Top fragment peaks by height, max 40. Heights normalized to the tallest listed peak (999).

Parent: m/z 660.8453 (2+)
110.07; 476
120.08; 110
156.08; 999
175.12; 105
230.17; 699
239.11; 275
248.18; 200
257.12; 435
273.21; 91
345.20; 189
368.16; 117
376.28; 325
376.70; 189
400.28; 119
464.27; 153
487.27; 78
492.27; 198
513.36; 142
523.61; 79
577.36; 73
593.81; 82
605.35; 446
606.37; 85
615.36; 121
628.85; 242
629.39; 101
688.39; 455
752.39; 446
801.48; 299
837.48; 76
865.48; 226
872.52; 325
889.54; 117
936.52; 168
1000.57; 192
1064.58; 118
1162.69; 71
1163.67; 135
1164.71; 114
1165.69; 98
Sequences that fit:
- [TMT6plex]-DFLM[Oxidation]LAQTH, near certain, 99%
PTMs: a TMT 6/10/11-plex tag on the N-terminus and oxidation on M4
Chemical formula: C56[13C]4H94N13[15N]O17S
Monoisotopic mass: 1319.6747 Da
Precursor mass error: +1.0 ppm
Bond coverage: 8 of 8
Observed mass: 1319.676 Da
Cleavage: one end was not made by the enzyme
Ion assignments:
110.07; 476 immonium H
120.08; 110 immonium F
156.08; 999 y1
175.12; 105 unknown
230.17; 699 intact tag
239.11; 275 y2-H2O
248.18; 200 unknown
257.12; 435 y2
273.21; 91 unknown
345.20; 189 b1
368.16; 117 y3-NH3
376.28; 325 unknown
376.70; 189 unknown
400.28; 119 unknown
464.27; 153 a2
487.27; 78 unknown
492.27; 198 b2
513.36; 142 unknown
523.61; 79 unknown
577.36; 73 a3
593.81; 82 unknown
605.35; 446 b3
606.37; 85 unknown
615.36; 121 unknown
628.85; 242 precursor-CH4SO++
629.39; 101 unknown
688.39; 455 b4-CH4SO
752.39; 446 b4
801.48; 299 b5-CH4SO
837.48; 76 a5
865.48; 226 b5
872.52; 325 b6-CH4SO
889.54; 117 unknown
936.52; 168 b6
1000.57; 192 b7-CH4SO
1064.58; 118 b7
1162.69; 71 unknown
1163.67; 135 unknown
1164.71; 114 unknown
1165.69; 98 unknown

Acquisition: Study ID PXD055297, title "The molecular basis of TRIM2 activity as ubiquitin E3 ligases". The study covers Homo sapiens and Mus musculus. Sample conditions: method: TMT isobaric labelling, high pH reversed-phase fractionation, nanoLC-MS/MS DDA; fraction: fraction 3. For digestion, trypsin was used. MS/MS fragmentation: HCD.